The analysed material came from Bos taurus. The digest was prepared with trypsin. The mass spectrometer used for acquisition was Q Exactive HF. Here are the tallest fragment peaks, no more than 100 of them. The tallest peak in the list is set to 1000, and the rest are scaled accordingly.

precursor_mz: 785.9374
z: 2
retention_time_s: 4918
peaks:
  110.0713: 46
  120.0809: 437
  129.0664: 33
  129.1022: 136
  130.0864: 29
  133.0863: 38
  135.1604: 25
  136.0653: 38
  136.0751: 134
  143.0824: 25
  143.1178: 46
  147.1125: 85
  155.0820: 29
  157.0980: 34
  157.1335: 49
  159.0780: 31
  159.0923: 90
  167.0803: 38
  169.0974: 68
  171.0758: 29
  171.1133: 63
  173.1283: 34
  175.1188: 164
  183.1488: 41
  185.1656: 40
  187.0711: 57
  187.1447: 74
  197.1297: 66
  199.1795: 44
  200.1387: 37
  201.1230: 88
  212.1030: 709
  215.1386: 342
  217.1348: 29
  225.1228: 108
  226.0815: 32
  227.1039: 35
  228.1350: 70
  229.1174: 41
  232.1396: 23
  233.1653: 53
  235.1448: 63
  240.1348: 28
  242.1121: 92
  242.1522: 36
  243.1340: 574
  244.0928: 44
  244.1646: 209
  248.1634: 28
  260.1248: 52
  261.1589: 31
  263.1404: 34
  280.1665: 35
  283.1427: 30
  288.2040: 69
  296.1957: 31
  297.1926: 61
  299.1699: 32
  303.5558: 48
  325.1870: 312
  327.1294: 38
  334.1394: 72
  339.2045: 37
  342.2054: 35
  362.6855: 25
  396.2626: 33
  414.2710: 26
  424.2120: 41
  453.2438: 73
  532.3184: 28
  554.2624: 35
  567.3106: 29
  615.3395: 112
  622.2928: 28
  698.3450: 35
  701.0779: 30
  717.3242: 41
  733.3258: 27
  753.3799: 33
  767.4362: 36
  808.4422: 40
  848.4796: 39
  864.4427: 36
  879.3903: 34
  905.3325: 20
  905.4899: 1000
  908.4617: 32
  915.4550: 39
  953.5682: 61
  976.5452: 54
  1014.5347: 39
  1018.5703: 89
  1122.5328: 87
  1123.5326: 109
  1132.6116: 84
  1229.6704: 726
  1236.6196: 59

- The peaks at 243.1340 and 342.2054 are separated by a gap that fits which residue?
  Observed 99.0714, residue mass 99.0684, matched to valine (V).

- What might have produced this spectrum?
  * ELVPNIPFQ[Deamidated]MLLR: 95%

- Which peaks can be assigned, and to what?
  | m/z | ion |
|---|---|
| 175.1188 | y1 +R |
| 288.2040 | y2 +L |
| 532.3184 | y4 +ML |
| 808.4422 | y6 +FQ[Deamidated] |
| 905.4899 | y7 +P |
| 453.2438 | y7 2+ |
| 1018.5703 | y8 +I |
| 1132.6116 | y9 +N |
| 1229.6704 | y10 +P |
| 615.3395 | y10 2+ |
| 243.1340 | b2 +EL |
| 342.2054 | b3 +V |
| 225.1228 | b2-H2O |
| 215.1386 | a2 |
| 197.1297 | VP internal |
| 200.1387 | NI-CO internal |
| 212.1030 | PN internal |
| 228.1350 | NI internal |
| 325.1870 | PNI internal |
| 120.0809 | immonium F |

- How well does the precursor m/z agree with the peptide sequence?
  The calculated m/z is 785.9367, so the error is +0.9 ppm.

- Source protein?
  Pyruvate carboxylase, mitochondrial (PC, Q29RK2), residues 632 to 644.